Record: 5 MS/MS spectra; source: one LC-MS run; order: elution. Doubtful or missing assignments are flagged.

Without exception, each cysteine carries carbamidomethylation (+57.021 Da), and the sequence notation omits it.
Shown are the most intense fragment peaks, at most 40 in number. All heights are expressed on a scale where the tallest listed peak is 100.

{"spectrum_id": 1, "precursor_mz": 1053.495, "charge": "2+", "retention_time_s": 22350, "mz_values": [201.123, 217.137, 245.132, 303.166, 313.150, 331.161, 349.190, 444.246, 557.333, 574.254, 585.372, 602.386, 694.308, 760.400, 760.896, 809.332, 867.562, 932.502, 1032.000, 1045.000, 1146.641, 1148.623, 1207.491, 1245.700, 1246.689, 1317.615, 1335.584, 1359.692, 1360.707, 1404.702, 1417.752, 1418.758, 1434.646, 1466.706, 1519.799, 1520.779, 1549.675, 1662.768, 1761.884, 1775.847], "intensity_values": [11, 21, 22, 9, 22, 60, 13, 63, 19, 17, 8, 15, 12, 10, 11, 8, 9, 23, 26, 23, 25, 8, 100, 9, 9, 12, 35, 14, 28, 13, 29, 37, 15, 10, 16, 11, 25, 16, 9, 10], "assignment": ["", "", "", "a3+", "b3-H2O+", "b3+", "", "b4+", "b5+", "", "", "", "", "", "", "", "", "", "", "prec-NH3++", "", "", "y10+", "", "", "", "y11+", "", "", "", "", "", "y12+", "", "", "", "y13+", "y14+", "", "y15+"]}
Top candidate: (carb)-SSILLDVKPWDDETDMAQ, 60%; other, 40%
Observed mass: 2104.975 Da

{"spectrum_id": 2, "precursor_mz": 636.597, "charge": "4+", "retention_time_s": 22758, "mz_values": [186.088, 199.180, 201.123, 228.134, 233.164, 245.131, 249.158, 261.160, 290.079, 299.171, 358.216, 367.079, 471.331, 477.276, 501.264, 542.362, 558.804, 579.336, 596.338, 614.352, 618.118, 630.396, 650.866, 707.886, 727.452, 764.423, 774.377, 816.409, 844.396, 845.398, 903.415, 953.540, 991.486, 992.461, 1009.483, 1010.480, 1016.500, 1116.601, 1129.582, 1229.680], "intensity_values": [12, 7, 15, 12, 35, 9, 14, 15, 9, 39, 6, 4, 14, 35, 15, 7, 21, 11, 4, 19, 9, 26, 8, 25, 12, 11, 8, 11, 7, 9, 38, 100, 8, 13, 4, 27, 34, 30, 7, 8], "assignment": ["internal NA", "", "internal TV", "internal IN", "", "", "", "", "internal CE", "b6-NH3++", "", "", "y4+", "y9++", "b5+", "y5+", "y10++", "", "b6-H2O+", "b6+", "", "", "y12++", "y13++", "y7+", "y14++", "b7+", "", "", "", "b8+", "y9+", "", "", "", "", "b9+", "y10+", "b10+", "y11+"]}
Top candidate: KDGTVLCELINALYPEGQAPVKK, 99%
Calculated monoisotopic mass: 2542.3465 Da
Matched intensity: 69%
Observed mass: 2542.359 Da

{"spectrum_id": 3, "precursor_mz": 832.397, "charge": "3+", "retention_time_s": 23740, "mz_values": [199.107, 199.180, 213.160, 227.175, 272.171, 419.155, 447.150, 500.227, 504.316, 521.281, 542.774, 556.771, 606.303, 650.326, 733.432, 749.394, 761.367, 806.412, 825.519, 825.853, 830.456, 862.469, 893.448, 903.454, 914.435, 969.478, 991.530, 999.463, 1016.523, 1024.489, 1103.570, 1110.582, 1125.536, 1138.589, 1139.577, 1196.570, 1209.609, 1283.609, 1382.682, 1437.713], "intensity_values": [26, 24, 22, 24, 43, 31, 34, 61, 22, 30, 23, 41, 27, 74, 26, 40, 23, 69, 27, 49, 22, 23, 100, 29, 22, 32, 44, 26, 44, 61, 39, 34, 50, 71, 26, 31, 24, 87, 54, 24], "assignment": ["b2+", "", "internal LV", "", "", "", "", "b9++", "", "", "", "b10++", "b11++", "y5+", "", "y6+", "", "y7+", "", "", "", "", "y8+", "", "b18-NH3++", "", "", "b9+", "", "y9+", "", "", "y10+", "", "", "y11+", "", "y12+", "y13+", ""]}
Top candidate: TPTYGDLNHLVSATMSGVTTCLR isolated at M+1, 90%
Calculated monoisotopic mass: 2493.1992 Da
Matched intensity: 51%
Observed mass: 2494.169 Da (M+1 peak)

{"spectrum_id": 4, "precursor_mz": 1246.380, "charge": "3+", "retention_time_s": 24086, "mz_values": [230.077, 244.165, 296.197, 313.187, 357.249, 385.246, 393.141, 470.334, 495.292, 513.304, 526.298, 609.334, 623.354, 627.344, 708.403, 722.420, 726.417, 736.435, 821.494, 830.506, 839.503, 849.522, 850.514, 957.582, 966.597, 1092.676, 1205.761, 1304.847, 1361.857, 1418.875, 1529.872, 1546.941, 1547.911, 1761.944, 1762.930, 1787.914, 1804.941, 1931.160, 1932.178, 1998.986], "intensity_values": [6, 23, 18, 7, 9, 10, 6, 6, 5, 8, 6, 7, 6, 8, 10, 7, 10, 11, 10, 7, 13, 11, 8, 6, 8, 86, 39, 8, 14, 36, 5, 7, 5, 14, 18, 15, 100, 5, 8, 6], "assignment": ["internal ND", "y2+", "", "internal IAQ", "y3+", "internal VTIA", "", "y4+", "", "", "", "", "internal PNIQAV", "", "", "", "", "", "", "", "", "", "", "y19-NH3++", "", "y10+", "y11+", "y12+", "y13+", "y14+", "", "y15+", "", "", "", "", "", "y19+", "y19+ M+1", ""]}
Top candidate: (ac)-QLAIRNDEELNKLLGGVTIAQGGVLPNIQAVLLPK, 80%; QLAIRNDEELNK(ac)LLGGVTIAQGGVLPNIQAVLLPK, 10%
Same sequence; the site is what is uncertain.
Observed mass: 3736.118 Da

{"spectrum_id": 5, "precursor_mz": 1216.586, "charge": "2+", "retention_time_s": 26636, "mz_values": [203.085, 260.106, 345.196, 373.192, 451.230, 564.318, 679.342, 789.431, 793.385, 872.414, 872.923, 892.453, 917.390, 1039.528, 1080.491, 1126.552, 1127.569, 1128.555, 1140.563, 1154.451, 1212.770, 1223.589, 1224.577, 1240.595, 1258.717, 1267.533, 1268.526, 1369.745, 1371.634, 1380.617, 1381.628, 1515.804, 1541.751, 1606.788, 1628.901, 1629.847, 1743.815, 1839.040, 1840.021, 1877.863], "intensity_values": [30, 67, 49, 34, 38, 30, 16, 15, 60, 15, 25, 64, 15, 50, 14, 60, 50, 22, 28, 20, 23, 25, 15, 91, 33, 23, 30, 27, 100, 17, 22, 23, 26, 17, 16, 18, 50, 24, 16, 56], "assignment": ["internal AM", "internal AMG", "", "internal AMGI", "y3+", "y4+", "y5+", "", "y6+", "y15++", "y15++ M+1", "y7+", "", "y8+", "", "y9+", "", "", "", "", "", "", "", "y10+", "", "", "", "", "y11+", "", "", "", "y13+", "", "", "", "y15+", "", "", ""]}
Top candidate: DTGISSKAMGIMNSFVNDIFER, 99%
Calculated monoisotopic mass: 2431.1512 Da
Matched intensity: 56%
Observed mass: 2431.157 Da

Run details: The origin of the sample is Homo sapiens. Sample details: material: cell lysate tryptic digest; method: 1D RP UHPLC-MS/MS, 600 min gradient. Method used for fragmentation: HCD.